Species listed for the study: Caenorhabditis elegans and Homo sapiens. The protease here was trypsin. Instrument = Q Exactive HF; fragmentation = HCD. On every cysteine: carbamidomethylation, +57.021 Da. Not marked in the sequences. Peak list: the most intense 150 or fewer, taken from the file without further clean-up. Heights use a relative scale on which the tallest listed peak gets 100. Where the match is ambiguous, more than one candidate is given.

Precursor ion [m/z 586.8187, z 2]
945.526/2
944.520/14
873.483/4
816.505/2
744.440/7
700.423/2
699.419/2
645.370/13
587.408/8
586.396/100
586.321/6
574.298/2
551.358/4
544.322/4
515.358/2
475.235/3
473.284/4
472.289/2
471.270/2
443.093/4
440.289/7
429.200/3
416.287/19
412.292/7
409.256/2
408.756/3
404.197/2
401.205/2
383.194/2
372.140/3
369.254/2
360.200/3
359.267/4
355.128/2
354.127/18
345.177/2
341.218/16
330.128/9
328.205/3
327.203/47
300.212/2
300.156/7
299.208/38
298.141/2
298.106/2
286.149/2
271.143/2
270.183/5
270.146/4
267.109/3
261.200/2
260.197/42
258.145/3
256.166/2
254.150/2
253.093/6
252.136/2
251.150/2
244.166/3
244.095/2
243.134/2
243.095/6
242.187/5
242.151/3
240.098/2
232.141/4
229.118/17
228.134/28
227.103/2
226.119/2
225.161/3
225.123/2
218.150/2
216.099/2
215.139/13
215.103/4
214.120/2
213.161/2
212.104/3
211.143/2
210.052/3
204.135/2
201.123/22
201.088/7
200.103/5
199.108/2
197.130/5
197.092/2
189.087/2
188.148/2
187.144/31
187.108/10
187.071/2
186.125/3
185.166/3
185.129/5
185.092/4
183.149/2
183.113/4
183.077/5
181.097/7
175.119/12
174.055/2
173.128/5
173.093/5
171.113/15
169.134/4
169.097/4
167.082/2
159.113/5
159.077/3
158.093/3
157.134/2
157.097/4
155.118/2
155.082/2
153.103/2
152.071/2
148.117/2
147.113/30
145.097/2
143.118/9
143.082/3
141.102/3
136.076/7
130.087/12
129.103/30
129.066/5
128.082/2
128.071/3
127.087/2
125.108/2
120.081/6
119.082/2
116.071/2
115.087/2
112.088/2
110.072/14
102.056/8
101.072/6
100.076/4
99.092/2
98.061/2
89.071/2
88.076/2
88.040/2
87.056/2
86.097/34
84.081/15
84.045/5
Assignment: VEAEVTALGQR (prob. 99%)
Modified residues: none | Explained intensity: 17% | Species: Caenorhabditis elegans
What each peak is: 84.05 immonium E-H2O, 86.10 immonium L/I, 101.07 immonium Q, 102.06 immonium E, 112.09 immonium R-NH3, 158.09 y1-NH3, 175.12 y1, 201.12 a2, 229.12 b2, 286.15 y2-NH3, 300.16 b3, 360.20 y3, 401.21 a4, 429.20 b4, 473.28 y4, 544.32 y5, 645.37 y6, 744.44 y7, 873.48 y8, 944.52 y9, 945.53 y9+i